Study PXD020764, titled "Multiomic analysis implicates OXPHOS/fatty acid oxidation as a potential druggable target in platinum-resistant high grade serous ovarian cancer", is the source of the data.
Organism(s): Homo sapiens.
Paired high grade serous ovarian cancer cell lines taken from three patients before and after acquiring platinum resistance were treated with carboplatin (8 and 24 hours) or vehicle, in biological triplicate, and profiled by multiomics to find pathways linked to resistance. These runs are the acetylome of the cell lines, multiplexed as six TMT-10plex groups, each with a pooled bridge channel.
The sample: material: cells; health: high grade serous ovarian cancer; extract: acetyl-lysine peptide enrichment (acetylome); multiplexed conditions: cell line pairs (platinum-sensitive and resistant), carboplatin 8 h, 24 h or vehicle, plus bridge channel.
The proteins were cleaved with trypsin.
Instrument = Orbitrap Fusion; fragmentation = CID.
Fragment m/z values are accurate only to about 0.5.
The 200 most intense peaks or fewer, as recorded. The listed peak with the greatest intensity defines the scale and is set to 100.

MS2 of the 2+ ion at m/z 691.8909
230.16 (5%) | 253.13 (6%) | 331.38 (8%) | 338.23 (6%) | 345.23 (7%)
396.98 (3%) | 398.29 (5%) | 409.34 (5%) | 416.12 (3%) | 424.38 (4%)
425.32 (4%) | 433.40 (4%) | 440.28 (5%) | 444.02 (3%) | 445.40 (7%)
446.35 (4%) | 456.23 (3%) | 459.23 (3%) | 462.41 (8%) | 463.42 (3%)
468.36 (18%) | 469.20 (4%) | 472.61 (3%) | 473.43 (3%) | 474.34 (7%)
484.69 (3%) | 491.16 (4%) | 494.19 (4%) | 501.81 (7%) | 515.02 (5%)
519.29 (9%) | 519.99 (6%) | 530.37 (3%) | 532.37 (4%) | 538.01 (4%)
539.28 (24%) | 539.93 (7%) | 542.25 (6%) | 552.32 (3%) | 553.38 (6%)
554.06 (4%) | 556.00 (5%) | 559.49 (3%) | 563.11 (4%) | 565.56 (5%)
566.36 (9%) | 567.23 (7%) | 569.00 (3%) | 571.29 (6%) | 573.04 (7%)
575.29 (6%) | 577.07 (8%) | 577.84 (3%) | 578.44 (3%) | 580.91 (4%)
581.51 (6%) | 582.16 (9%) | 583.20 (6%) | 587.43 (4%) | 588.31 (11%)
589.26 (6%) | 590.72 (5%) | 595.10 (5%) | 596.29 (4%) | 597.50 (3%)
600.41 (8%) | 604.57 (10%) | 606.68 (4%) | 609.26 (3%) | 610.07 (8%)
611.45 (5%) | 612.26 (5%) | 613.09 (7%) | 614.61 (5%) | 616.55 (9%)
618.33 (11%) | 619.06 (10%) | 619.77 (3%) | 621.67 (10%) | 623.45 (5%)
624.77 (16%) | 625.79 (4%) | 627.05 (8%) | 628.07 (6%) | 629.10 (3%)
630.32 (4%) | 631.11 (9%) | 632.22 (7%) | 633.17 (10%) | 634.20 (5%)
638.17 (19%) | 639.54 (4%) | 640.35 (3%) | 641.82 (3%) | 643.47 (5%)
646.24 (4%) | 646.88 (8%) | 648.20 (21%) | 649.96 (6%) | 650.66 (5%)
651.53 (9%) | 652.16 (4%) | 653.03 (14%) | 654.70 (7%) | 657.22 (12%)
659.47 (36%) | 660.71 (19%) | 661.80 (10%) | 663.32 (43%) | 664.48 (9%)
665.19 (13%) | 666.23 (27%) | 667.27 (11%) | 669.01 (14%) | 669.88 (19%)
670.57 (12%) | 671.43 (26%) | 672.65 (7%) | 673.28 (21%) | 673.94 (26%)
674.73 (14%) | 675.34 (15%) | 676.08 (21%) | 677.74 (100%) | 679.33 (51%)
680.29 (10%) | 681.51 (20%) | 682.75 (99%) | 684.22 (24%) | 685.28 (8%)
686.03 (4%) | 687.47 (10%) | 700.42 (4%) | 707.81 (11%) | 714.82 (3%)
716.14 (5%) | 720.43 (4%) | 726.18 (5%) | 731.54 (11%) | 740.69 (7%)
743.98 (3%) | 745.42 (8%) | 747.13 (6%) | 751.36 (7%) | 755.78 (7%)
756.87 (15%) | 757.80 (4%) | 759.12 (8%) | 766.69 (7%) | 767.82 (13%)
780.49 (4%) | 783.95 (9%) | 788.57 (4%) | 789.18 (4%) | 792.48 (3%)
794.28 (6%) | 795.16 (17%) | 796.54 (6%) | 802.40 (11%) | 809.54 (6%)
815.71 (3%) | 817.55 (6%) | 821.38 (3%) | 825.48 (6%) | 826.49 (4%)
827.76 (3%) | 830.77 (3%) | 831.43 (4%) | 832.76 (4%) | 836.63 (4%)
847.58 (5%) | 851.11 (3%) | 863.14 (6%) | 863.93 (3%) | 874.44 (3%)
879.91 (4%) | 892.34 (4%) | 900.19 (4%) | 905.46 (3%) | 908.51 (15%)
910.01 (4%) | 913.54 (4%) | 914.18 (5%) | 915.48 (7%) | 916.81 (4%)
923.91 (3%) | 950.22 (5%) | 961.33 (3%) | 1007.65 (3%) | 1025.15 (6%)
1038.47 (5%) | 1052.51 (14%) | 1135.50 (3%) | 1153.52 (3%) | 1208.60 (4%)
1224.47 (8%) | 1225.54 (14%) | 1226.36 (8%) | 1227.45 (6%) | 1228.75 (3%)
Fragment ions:
338.23  y2 +YR
588.31  y4 +IH
687.47  y5 +V
802.40  y6 +D
915.48  y7 +I
1052.51  y8 +H
331.38  b1 +[+229.1629]-T
468.36  b2 +H
908.51  b6
1208.60  b8 +HY
440.28  a2
682.75  prec-H2O²⁺
469.20  b2 isotope
589.26  y4 isotope
Peptide candidates:
* [+229.1629]-THIDVIHYR, 90%
Elemental formula: C60[13C]4H100N17[15N]O16
Calculated monoisotopic mass: 1381.7669 Da
Mass error: +0.2 ppm
Share of listed intensity explained: 13%
Backbone bonds with an ion: 8 of 8
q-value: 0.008
Source protein: DNA replication licensing factor MCM4 (MCM4, P33991)
Protein positions: 414-422
Taxon: Homo sapiens
Precursor neutral mass: 1381.767 Da